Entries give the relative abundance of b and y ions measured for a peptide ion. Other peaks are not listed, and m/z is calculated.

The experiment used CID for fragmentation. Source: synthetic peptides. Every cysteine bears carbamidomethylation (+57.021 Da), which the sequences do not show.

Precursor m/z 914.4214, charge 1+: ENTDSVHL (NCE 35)
783.327 [999] "b7";
269.161 [298] "y2";
455.261 [182] "y4";
671.336 [150] "y6";
785.379 [142] "y7";
646.268 [96] "b6";
570.288 [85] "y5";
368.229 [60] "y3";
460.167 [18] "b4";
547.199 [10] "b5"

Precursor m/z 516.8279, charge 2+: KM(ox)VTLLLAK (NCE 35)
904.554 [999] "y8";
757.518 [547] "y7";
476.254 [457] "b4";
886.543 [246] "b8";
815.506 [242] "b7";
658.450 [227] "y6";
702.422 [180] "b6";
218.150 [172] "y2";
331.234 [115] "y3";
452.780 [83] "y8++";
444.318 [74] "y4";
276.138 [53] "b2";
589.338 [51] "b5";
375.206 [50] "b3";
557.402 [47] "y5";
408.257 [40] "b7++";
351.715 [23] "b6++";
147.113 [21] "y1";
329.729 [3] "y6++";
379.263 [2] "y7++";
295.173 [1] "b5++"

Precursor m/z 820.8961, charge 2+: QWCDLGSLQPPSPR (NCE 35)
553.309 [999] "y5";
1088.483 [328] "b9";
938.505 [163] "y9";
681.368 [161] "y6";
794.452 [67] "y7";
960.424 [63] "b8";
881.484 [50] "y8";
1326.647 [46] "y12";
703.287 [45] "b5";
1051.589 [43] "y10";
1166.616 [34] "y11";
760.308 [28] "b6";
756.867 [21] "y13++";
456.257 [21] "y4";
847.340 [20] "b7";
272.172 [19] "y2";
1369.620 [15] "b12";
663.827 [13] "y12++";
475.176 [11] "b3";
590.203 [11] "b4";
1185.536 [10] "b10";
315.145 [9] "b2";
359.204 [7] "y3";
526.298 [4] "y10++";
1282.589 [3] "b11";
469.756 [3] "y9++";
1466.673 [2] "b13";
1512.726 [1] "y13"

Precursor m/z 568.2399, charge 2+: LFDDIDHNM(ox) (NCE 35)
875.320 [999] "y7";
532.182 [306] "y4";
261.160 [229] "b2";
760.293 [183] "y6";
511.698 [137] "y8++";
645.266 [124] "y5";
491.214 [113] "b4";
376.187 [104] "b3";
604.298 [100] "b5";
428.695 [91] "b7++";
970.427 [81] "b8";
1022.388 [75] "y8";
417.155 [74] "y3";
856.384 [71] "b7";
485.717 [60] "b8++";
719.325 [40] "b6";
280.096 [34] "y2";
166.053 [15] "y1";
438.164 [13] "y7++";
323.137 [1] "y5++";
266.595 [1] "y4++";
380.650 [1] "y6++"

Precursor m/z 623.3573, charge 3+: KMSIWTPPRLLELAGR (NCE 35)
870.485 [999] "y15++";
804.965 [997] "y14++";
704.907 [503] "y12++";
611.867 [255] "y11++";
561.343 [164] "y10++";
761.449 [146] "y13++";
416.262 [40] "y4";
726.905 [34] "b12++";
771.472 [30] "y7";
260.143 [30] "b2";
460.259 [28] "b4";
747.386 [28] "b6";
545.304 [22] "y5";
549.300 [19] "b9++";
783.447 [19] "b13++";
646.338 [16] "b5";
847.477 [14] "b15++";
658.388 [13] "y6";
818.966 [13] "b14++";
512.817 [11] "y9++";
347.175 [9] "b3";
662.384 [8] "b11++";
374.197 [6] "b6++";
471.249 [3] "b8++";
422.723 [2] "b7++";
303.178 [2] "y3";
386.240 [2] "y7++";
273.156 [1] "y5++";
1323.761 [1] "b11";
844.439 [1] "b7";
1121.679 [1] "y10";
927.573 [1] "y8";
232.140 [1] "y2";
208.634 [1] "y4++";
941.491 [1] "b8";
175.119 [1] "y1"

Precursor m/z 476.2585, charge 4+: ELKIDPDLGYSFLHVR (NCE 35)
652.343 [999] "y11++";
603.817 [919] "y10++";
811.420 [897] "b7";
524.330 [690] "y4";
553.967 [556] "y14+++";
758.431 [483] "y6";
599.340 [464] "b5";
671.399 [409] "y5";
326.843 [311] "y8+++";
379.719 [267] "y6++";
175.448 [169] "y4+++";
336.203 [168] "y5++";
371.229 [166] "b3";
572.798 [141] "b10++";
709.857 [84] "y12++";
348.700 [75] "b6++";
300.174 [70] "b5++";
591.661 [69] "y15+++";
242.660 [67] "b4++";
402.880 [66] "y10+++";
766.399 [40] "y13++";
484.313 [37] "b4";
576.638 [36] "b15+++";
696.393 [34] "b6";
616.314 [30] "b11++";
473.574 [24] "y12+++";
186.118 [22] "b3++";
689.848 [22] "b12++";
543.615 [19] "b14+++";
137.597 [16] "y2++";
978.516 [13] "y8";
224.471 [12] "y5+++";
746.390 [12] "b13++";
981.525 [9] "b9";
830.446 [6] "y14++";
921.494 [6] "y7";
924.504 [5] "b8";
864.454 [5] "b15++"

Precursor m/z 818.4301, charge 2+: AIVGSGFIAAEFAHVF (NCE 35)
887.499 [999] "b10";
735.891 [405] "b15++";
726.370 [269] "y14++";
891.436 [161] "y8";
686.356 [123] "b14++";
1004.520 [93] "y9";
620.319 [84] "y5";
749.362 [75] "y6";
745.424 [72] "b8";
1352.663 [54] "y13";
1016.541 [50] "b11";
1151.588 [47] "y10";
632.340 [43] "b7";
1234.647 [37] "b13";
1208.610 [35] "y11";
648.325 [31] "y12++";
676.835 [31] "y13++";
402.214 [30] "y3";
473.251 [29] "y4";
1295.642 [28] "y12";
1163.609 [23] "b12";
485.272 [21] "b6";
1371.706 [18] "b14";
576.298 [16] "y10++";
428.250 [15] "b5";
1451.732 [11] "y14";
341.218 [10] "b4";
284.197 [7] "b3";
265.155 [7] "y2";
446.222 [5] "y8++";
1470.774 [5] "b15";
820.399 [3] "y7"

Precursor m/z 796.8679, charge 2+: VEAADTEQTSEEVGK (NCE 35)
1222.543 [999] "y11";
1107.516 [838] "y10";
1389.602 [808] "b13";
1006.469 [736] "y9";
682.812 [717] "y13++";
877.426 [714] "y8";
749.368 [627] "y7";
648.320 [553] "y6";
1364.618 [489] "y13";
1293.580 [444] "y12";
716.310 [309] "b7";
1161.491 [294] "b11";
844.368 [270] "b8";
1290.533 [261] "b12";
432.245 [245] "y4";
486.219 [215] "b5";
300.155 [203] "b3";
561.288 [201] "y5";
945.416 [201] "b9";
587.267 [191] "b6";
303.203 [182] "y3";
371.193 [144] "b4";
747.334 [99] "y14++";
1446.623 [96] "b14";
1032.448 [65] "b10";
229.118 [60] "b2";
611.775 [39] "y11++";
647.294 [31] "y12++";
554.262 [10] "y10++";
1493.660 [6] "y14";
439.217 [2] "y8++";
375.187 [1] "y7++";
503.738 [1] "y9++"

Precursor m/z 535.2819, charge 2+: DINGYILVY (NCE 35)
507.318 [999] "y4";
888.483 [895] "b8";
789.414 [692] "b7";
676.330 [682] "b6";
182.081 [588] "y1";
281.150 [403] "y2";
229.118 [166] "b2";
841.445 [159] "y7";
727.403 [142] "y6";
400.183 [92] "b4";
563.246 [39] "b5";
343.161 [35] "b3";
670.381 [4] "y5";
954.529 [3] "y8"

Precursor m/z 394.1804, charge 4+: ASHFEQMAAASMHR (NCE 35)
372.185 [999] "y7++";
437.705 [420] "y8++";
336.666 [376] "y6++";
501.559 [137] "y13+++";
501.734 [137] "y9++";
416.176 [127] "b7++";
350.656 [115] "b6++";
301.147 [98] "y5++";
443.204 [98] "b4";
443.218 [98] "y3";
700.298 [94] "b13++";
700.305 [94] "b6";
451.695 [82] "b8++";
292.139 [80] "y8+++";
530.250 [67] "y4";
286.627 [58] "b5++";
175.119 [51] "y1";
601.287 [45] "y5";
572.246 [43] "b5";
472.548 [42] "y12+++";
248.459 [34] "y7+++";
312.178 [33] "y2";
265.629 [32] "y4++";
334.825 [32] "y9+++";
426.862 [32] "y11+++";
487.213 [31] "b9++";
467.201 [20] "b13+++";
201.101 [19] "y5+++";
672.325 [17] "y6";
831.345 [17] "b7";
296.135 [13] "b3";
631.768 [13] "b12++";
222.106 [13] "b4++";
222.113 [13] "y3++";
743.362 [8] "y7";
159.076 [7] "b2";
566.248 [6] "b11++";
566.255 [6] "y10++";
156.593 [5] "y2++";
224.780 [3] "y6+++";
148.411 [2] "y3+++";
177.422 [2] "y4+++";
708.319 [1] "y12++";
902.383 [1] "b8";
751.835 [1] "y13++"

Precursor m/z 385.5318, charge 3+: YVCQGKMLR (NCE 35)
446.728 [999] "y7++";
496.262 [168] "y8++";
263.139 [70] "b2";
175.119 [23] "y1";
423.170 [15] "b3";
419.243 [10] "y3";
604.360 [6] "y5";
288.203 [5] "y2";
302.684 [4] "y5++";
210.125 [3] "y3++";
490.738 [2] "b8++";
551.228 [2] "b4";
547.338 [1] "y4";
274.173 [1] "y4++";
608.250 [1] "b5";
736.345 [1] "b6";
732.419 [1] "y6";
867.385 [1] "b7"

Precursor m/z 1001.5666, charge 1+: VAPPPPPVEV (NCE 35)
831.461 [999] "y8";
637.356 [128] "y6";
734.408 [31] "y7";
884.488 [26] "b9";
540.303 [5] "y5";
902.498 [5] "y9";
755.445 [4] "b8";
443.250 [2] "y4";
559.324 [2] "b6";
656.377 [1] "b7";
462.271 [1] "b5";
365.218 [1] "b4";
346.197 [1] "y3"

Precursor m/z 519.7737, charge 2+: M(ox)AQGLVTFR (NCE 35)
692.409 [999] "y6";
423.235 [598] "y3";
820.468 [479] "y7";
347.138 [303] "b3";
616.312 [282] "b6";
219.080 [227] "b2";
322.187 [182] "y2";
635.388 [154] "y5";
175.119 [104] "y1";
410.737 [92] "y7++";
404.160 [78] "b4";
717.360 [67] "b7";
891.505 [63] "y8";
864.428 [63] "b8";
318.197 [36] "y5++";
446.256 [21] "y8++";
522.303 [5] "y4"

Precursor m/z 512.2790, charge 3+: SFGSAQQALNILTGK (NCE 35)
650.865 [999] "y13++";
235.108 [267] "b2";
645.393 [185] "y6";
777.353 [101] "b8";
758.477 [90] "y7";
531.350 [56] "y5";
706.315 [54] "b7";
418.266 [53] "y4";
578.257 [50] "b6";
543.319 [49] "y10++";
724.399 [47] "y14++";
450.198 [47] "b5";
829.514 [46] "y8";
305.182 [42] "y3";
1004.480 [38] "b10";
379.161 [35] "b4";
622.354 [33] "y12++";
415.261 [30] "y8++";
479.290 [29] "y9++";
890.437 [21] "b9";
292.129 [20] "b3";
323.200 [20] "y6++";
957.573 [10] "y9";
204.134 [5] "y2";
1117.564 [4] "b11";
266.179 [3] "y5++";
147.113 [1] "y1";
1085.631 [1] "y10"